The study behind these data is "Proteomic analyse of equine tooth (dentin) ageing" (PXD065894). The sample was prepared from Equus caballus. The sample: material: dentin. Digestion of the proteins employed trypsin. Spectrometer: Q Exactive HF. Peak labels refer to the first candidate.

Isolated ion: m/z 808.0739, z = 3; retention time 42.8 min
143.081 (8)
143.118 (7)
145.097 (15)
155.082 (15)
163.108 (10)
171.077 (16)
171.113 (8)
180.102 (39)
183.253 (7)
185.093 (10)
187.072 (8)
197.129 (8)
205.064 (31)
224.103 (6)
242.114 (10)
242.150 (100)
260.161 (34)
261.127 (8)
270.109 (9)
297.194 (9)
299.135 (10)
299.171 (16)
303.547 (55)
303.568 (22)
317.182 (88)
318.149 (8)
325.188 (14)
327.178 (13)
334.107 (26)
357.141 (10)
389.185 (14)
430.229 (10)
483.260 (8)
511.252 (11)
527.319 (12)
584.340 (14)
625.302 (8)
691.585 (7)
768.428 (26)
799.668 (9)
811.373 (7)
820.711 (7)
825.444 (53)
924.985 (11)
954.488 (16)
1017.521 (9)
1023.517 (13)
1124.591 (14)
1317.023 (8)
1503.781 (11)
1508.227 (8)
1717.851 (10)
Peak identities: {"143.081": "P[Oxidation]G-CO internal", "143.118": "GL-CO internal", "155.082": "GP internal", "171.077": "P[Oxidation]G internal", "171.113": "GL internal", "185.093": "PS internal", "187.072": "GE internal", "205.064": "M[Oxidation]G internal", "224.103": "GPS-H2O internal", "242.114": "GPS internal", "242.150": "b(3)", "260.161": "y(2)", "261.127": "LM[Oxidation] internal", "299.135": "P[Oxidation]GQ internal", "299.171": "y(3)-H2O", "317.182": "y(3)", "318.149": "GLM[Oxidation] internal", "325.188": "b(4)-CH4SO", "327.178": "P[Oxidation]GR internal", "334.107": "M[Oxidation]GE internal", "357.141": "GEP[Oxidation]G internal", "389.185": "b(4)", "511.252": "b(6)-CH4SO", "527.319": "y(5)", "584.340": "y(6)", "625.302": "P[Oxidation]GRP[Oxidation]GQ internal", "768.428": "y(8)", "825.444": "y(9)", "954.488": "y(10)", "1017.521": "y(21)^2", "1124.591": "y(12)", "1503.781": "y(16)-H2O"}
Best match: AGLM[Oxidation]GEP[Oxidation]GRP[Oxidation]GQVGLEGPSGPIGP[Oxidation]K
Assignment confidence: 0.35
Not ruled out: none
Neutral mass: 2421.200 Da